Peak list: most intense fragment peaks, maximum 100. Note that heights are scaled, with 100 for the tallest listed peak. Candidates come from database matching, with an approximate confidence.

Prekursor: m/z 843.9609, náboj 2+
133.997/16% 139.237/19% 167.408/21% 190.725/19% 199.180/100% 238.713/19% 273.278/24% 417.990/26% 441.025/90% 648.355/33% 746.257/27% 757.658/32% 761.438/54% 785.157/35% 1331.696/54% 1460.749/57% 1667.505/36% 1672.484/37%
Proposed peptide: ILEDDLNLITSDVVK
Confidence: probable, 90%
Bonds covered: 4 of 14
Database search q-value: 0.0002
Precursor neutral mass: 1685.907 Da
Stretches of unproven order: D4-L8, T10-K15
Marked peaks: 199.180 = a2+, 648.355 = y6+, 761.438 = y7+, 1331.696 = y12+, 1460.749 = y13+

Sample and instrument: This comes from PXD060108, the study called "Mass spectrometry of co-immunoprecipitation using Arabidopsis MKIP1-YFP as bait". Sample origin: Arabidopsis thaliana. Conditions of this sample: strain: Col-0; extract: anti-YFP co-immunoprecipitate. Digestion: trypsin. Recorded on Q Exactive. Note that fragments of known charge are reported as if singly charged.